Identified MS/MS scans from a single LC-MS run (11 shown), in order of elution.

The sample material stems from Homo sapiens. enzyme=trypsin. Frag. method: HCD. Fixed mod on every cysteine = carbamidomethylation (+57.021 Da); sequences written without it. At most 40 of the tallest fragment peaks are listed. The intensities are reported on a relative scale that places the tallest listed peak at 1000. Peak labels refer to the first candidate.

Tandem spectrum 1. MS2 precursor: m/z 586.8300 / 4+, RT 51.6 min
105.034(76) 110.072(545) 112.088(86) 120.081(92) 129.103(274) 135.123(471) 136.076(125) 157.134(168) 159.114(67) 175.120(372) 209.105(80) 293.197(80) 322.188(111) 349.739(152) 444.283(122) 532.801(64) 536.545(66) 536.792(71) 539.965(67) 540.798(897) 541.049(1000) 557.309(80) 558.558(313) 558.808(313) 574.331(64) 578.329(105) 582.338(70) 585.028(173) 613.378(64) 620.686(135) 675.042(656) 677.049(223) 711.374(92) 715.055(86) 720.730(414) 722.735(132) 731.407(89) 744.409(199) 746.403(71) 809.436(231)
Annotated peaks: 175.120 y1, 574.331 y5, 731.407 y13++, 620.686 y16+++, 675.042 y17+++, 720.730 y18+++, 540.798 y18++++, 744.409 y19+++, 558.558 y19++++, 322.188 b3, 557.309 y5-NH3, 157.134 a2, 110.072 immonium H, 112.088 immonium R-NH3, 136.076 immonium Y, 541.049 y18++++ 13C, 558.808 y19++++ 13C
Shortlist:
- LAHYNKRSTITSREIQTAVR, 90%
Calculated monoisotopic mass: 2343.2771 Da
Error: +5.9 ppm
Intensity explained: 66%
Bond coverage: 7 of 19

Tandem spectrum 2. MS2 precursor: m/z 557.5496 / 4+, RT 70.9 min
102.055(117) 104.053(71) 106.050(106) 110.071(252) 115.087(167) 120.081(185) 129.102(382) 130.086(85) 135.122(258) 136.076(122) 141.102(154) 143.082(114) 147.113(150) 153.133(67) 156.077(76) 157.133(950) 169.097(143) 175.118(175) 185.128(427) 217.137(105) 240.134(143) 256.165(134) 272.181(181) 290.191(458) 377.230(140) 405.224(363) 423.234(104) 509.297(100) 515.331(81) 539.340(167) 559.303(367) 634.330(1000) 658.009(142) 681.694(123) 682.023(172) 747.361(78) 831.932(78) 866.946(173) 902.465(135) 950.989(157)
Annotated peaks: 147.113 y1, 509.297 y9++, 866.946 y15++, 902.465 y16++, 950.989 y17++, 634.330 y17+++, 658.009 y18+++, 681.694 y19+++, 185.128 b2, 256.165 b3, 129.102 y1-H2O, 130.086 y1-NH3, 157.133 a2, 115.087 int AA-CO, 141.102 int AP-CO, 143.082 int AA, 169.097 int AP, 240.134 int AAP, 102.055 immonium E, 104.053 immonium M, 682.023 y19+++ 13C
Shortlist:
- ALAAPAAEEKEEAREKMLAAK, 90%
Calculated monoisotopic mass: 2226.1678 Da
Error: +0.7 ppm
Intensity explained: 60%
Bond coverage: 7 of 20
Species: Homo sapiens

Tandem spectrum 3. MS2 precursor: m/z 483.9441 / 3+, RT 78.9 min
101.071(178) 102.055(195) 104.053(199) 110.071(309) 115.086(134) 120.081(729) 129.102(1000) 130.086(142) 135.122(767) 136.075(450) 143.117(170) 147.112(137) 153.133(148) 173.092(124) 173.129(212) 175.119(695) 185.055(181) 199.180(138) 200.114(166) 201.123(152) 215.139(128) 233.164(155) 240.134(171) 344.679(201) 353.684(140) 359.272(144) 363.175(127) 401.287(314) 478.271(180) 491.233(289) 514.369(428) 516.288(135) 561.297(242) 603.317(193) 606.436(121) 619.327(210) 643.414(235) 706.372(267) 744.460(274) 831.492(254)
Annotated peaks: 175.119 y1, 401.287 y3, 514.369 y4, 643.414 y5, 744.460 y6, 831.492 y7, 200.114 b1, 363.175 b2, 491.233 b3, 619.327 b4, 353.684 b5++, 344.679 b5-H2O++, 478.271 prec-NH3+++, 101.071 immonium Q, 102.055 immonium E, 136.075 immonium Y
Shortlist:
- [+43.0058]-RYQKSTELLIR, 99%
Calculated monoisotopic mass: 1448.8100 Da
Error: +0.4 ppm
Intensity explained: 42%
Bond coverage: 9 of 10

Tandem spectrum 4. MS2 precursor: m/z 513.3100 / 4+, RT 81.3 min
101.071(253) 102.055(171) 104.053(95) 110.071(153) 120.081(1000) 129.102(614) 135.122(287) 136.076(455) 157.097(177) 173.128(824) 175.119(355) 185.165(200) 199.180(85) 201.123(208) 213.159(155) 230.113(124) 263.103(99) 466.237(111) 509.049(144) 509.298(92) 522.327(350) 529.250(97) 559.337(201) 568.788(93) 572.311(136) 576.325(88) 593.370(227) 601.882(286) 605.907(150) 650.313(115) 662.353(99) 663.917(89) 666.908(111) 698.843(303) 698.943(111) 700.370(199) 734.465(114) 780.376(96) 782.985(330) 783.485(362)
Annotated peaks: 175.119 y1, 605.907 y11++, 698.943 y13++, 734.465 y14++, 782.985 y15++, 522.327 y15+++, 201.123 b2, 173.128 a2, 509.049 prec-NH3++++, 102.055 immonium E, 509.298 prec-NH3++++ 13C, 783.485 y15++ 13C
Shortlist:
- TVGVEPAADGKGVVVVIKRR, 90%
Calculated monoisotopic mass: 2049.2059 Da
Error: +2.5 ppm
Intensity explained: 35%
Bond coverage: 6 of 19
Species: Homo sapiens

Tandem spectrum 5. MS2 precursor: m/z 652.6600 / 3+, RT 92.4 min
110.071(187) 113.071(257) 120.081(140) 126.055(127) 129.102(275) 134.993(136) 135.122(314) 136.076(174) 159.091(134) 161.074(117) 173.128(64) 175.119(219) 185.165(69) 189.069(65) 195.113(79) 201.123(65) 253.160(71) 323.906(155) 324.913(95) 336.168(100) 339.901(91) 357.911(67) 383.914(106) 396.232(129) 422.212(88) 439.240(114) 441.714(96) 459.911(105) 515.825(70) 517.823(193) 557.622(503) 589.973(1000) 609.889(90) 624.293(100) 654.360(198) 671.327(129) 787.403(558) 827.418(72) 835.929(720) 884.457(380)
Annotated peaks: 175.119 y1, 671.327 y7, 336.168 y7++, 441.714 y10++, 787.403 y18++, 835.929 y19++, 557.622 y19+++, 884.457 y20++, 589.973 y20+++, 189.069 b2, 827.418 y19-NH3++, 161.074 a2
Shortlist:
- GMPPPLRGGPGGPGGPGGPMGR, 90%
Calculated monoisotopic mass: 1954.9618 Da
Error: -1.9 ppm
Intensity explained: 52%
Bond coverage: 6 of 21
Species: Homo sapiens

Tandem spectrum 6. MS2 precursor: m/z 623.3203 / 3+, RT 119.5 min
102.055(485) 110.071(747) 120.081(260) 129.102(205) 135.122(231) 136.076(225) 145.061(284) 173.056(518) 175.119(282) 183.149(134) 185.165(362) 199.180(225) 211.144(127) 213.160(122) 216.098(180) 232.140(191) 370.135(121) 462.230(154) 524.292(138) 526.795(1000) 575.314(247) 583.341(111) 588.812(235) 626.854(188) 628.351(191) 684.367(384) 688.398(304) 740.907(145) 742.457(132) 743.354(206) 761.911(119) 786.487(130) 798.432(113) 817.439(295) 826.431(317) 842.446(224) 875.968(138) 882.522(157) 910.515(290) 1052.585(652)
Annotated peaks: 175.119 y1, 628.351 y5, 842.446 y7, 1052.585 y9, 526.795 y9++, 583.341 y10++, 626.854 y11++, 684.367 y12++, 740.907 y13++, 173.056 b1, 370.135 b3-H2O, 145.061 a1, 183.149 int LP-CO, 185.165 int LV-CO, 211.144 int LP, 213.160 int LV, 216.098 int TN, 102.055 immonium E, 110.071 immonium H
Shortlist:
- [+43.0058]-ETNLDSLPLVDTHSKR, 99%
Calculated monoisotopic mass: 1866.9436 Da
Error: -2.4 ppm
Intensity explained: 59%
Bond coverage: 9 of 15
Species: Homo sapiens

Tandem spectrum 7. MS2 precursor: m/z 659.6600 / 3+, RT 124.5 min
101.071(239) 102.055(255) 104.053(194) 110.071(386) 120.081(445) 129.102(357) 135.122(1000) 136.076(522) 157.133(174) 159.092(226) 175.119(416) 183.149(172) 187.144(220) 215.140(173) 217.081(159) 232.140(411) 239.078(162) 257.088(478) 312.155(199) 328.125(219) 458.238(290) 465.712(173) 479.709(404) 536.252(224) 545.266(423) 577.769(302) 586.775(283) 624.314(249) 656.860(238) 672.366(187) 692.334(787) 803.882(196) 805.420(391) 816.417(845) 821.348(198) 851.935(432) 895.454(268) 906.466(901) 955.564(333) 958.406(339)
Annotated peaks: 175.119 y1, 232.140 y2, 458.238 y4, 545.266 y5, 692.334 y6, 805.420 y7, 906.466 y8, 656.860 y11++, 816.417 y14++, 851.935 y15++, 895.454 y16++, 821.348 b8, 958.406 b9, 479.709 b9++, 536.252 b10++, 586.775 b11++, 257.088 b3-H2O, 328.125 b4-H2O, 577.769 b11-H2O++, 187.144 int IT-CO, 215.140 int IT, 102.055 immonium E, 110.071 immonium H, 120.081 immonium F
Shortlist:
- [+43.0058]-GSSAGFDRHITIFSPEGR, 99%
Calculated monoisotopic mass: 1975.9500 Da
Error: +4.1 ppm
Intensity explained: 67%
Bond coverage: 13 of 17
Species: Homo sapiens

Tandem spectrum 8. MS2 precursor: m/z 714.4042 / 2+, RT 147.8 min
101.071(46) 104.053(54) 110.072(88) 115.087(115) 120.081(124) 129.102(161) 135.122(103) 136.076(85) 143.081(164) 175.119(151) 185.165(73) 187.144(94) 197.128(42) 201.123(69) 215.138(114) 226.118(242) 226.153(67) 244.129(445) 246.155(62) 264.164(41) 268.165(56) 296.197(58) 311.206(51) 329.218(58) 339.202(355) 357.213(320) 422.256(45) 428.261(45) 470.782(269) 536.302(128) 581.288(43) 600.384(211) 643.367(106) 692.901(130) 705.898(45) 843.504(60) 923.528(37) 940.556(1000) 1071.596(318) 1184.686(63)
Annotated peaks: 175.119 y1, 246.155 y2, 600.384 y5, 843.504 y7, 422.256 y7++, 940.556 y8, 470.782 y8++, 1071.596 y9, 536.302 y9++, 1184.686 y10, 643.367 y11++, 143.081 b1, 244.129 b2, 357.213 b3, 923.528 y8-NH3, 226.118 b2-H2O, 339.202 b3-H2O, 115.087 a1, 329.218 a3, 705.898 prec-NH3++, 187.144 int TI-CO, 197.128 int TI-H2O, 215.138 int TI, 226.153 int PK, 101.071 immonium Q, 104.053 immonium M
Shortlist:
- [+43.0058]-VTIMPKDIQLAR, 99%
Calculated monoisotopic mass: 1426.7966 Da
Error: -1.9 ppm
Intensity explained: 80%
Bond coverage: 8 of 11

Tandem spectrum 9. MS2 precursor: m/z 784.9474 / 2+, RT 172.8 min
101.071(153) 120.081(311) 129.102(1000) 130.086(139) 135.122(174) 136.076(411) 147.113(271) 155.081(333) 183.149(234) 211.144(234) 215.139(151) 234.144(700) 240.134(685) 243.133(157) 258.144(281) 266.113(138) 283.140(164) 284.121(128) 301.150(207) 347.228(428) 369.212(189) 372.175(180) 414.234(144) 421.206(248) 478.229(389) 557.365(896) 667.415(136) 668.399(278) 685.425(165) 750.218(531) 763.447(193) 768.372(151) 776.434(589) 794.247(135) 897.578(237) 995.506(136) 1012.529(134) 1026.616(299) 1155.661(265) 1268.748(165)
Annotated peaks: 147.113 y1, 234.144 y2, 347.228 y3, 557.365 y5, 685.425 y6, 897.578 y8, 1026.616 y9, 1155.661 y10, 1268.748 y11, 301.150 b2, 414.234 b3, 1012.529 b8, 129.102 y1-H2O, 130.086 y1-NH3, 667.415 y6-H2O, 668.399 y6-NH3, 283.140 b2-H2O, 284.121 b2-NH3, 768.372 b6-NH3, 995.506 b8-NH3, 776.434 prec-NH3++, 183.149 int PI-CO, 211.144 int PI, 215.139 int EL-CO, 243.133 int EL, 372.175 int ELE, 101.071 immonium Q
Shortlist:
- [+43.0058]-KELEEIVQPIISK, 99%
Calculated monoisotopic mass: 1567.8821 Da
Error: -1.2 ppm
Intensity explained: 66%
Bond coverage: 9 of 12
Species: Homo sapiens

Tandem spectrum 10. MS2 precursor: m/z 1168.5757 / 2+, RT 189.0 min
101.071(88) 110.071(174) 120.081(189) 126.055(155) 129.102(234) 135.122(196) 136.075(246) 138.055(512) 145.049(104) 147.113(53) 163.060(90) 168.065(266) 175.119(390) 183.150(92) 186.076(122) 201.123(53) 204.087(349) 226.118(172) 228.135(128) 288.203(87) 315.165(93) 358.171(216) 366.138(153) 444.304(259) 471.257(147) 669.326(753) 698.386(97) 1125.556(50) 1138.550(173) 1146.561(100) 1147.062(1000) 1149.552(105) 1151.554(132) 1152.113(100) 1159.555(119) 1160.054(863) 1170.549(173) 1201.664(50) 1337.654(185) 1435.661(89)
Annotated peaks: 175.119 y1, 288.203 y2, 444.304 y3, 1337.654 y11, 669.326 y11++, 358.171 b3, 471.257 b4, 698.386 b6, 226.118 b2-H2O, 1159.555 prec-H2O++, 1160.054 prec-NH3++, 228.135 int NL, 101.071 immonium Q, 136.075 immonium Y
Shortlist:
- [+43.0058]-TVNLNLWDTAGQEEYDRLR, 90%
Calculated monoisotopic mass: 2335.1193 Da
Error: +7.5 ppm
Intensity explained: 44%
Bond coverage: 7 of 18
Species: Homo sapiens

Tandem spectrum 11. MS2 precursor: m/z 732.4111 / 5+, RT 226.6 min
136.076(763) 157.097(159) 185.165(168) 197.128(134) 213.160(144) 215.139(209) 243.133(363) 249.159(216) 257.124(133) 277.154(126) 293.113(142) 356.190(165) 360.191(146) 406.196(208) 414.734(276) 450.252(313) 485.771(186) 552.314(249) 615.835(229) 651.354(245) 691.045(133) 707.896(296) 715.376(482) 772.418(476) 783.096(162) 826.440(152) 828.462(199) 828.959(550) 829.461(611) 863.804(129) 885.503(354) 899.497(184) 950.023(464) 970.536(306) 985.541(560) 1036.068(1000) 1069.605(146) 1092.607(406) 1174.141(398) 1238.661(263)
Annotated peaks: 615.835 y11++, 651.354 y12++, 707.896 y13++, 772.418 y14++, 828.959 y15++, 885.503 y16++, 950.023 y17++, 985.541 y18++, 1036.068 y19++, 691.045 y19+++, 1092.607 y20++, 1174.141 y21++, 783.096 y21+++, 1238.661 y22++, 863.804 y23+++, 157.097 b2, 356.190 b5, 552.314 b7, 715.376 b8, 828.462 b9, 899.497 b10, 970.536 b11, 1069.605 b12, 185.165 int VL-CO, 197.128 int PV, 213.160 int VL, 215.139 int LT, 243.133 int LE, 249.159 int YL-CO, 257.124 int NAA, 277.154 int YL, 293.113 int EY, 360.191 int PVY, 406.196 int LEY, 136.076 immonium Y, 829.461 y15++ 13C
Shortlist:
- VGAGAPVYLAAVLEYLTAEILELAGNAARDNKKTR, 90%
Calculated monoisotopic mass: 3656.9890 Da
Error: +8.2 ppm
Intensity explained: 92%
Bond coverage: 20 of 34